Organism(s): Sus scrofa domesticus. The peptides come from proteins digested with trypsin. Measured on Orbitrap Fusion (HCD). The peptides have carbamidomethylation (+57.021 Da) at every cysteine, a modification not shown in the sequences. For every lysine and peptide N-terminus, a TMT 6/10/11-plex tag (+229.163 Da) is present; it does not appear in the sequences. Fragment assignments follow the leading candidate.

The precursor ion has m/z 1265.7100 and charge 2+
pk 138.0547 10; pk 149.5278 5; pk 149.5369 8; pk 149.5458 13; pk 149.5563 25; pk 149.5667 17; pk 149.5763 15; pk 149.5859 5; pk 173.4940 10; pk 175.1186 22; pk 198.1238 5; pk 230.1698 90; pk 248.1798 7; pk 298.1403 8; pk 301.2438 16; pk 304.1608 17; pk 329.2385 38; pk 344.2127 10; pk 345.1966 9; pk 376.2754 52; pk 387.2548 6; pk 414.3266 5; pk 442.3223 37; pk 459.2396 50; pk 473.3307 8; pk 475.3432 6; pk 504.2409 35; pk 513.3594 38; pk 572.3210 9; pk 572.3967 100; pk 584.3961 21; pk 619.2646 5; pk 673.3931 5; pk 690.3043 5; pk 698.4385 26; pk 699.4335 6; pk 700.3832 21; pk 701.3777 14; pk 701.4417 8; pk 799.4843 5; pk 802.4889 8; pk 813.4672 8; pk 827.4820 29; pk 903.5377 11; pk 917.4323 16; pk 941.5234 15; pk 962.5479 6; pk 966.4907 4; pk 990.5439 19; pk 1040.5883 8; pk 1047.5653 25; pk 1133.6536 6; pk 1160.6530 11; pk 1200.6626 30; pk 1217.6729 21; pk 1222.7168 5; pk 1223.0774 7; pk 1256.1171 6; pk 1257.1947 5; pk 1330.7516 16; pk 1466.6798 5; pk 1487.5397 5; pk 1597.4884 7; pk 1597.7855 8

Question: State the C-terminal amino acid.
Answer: The residue is lysine (K).

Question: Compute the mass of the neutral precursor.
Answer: It comes to 2529.405 Da, via (m/z − 1.00728) × 2.

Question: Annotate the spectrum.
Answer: 230.17 is cleaved tag; 298.14 is int. PAE; 301.24 is a1; 329.24 is b1; 376.28 is y1; 414.33 is a2; 442.32 is b2; 475.34 is y2; 513.36 is b3; 572.40 is y3; 584.40 is b4; 698.44 is b5; 701.44 is y4; 799.48 is a6; 802.49 is y5; 827.48 is b6; 903.54 is y6; 962.55 is a7; 990.54 is b7; 1047.57 is b8; 1160.65 is b9; 1200.66 is y9; 1217.67 is b10; 1257.19 is prec-NH3++; 1330.75 is b11

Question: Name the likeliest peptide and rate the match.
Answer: VLAANEYGIGLPAETTEPVK
Match probability: 99%
Alternatives: none
Apparently also in the isolation window: NDLQLQVQAEQDNLADAEER (2+, m/z 1264.62): 175.12 is y1; 304.16 is y2; 459.24 is b2; 504.24 is y4; 572.32 is b3; 619.26 is y5; 690.30 is y6; 700.38 is b4; 813.47 is b5; 917.43 is y8; 941.52 is b6; 1040.59 is b7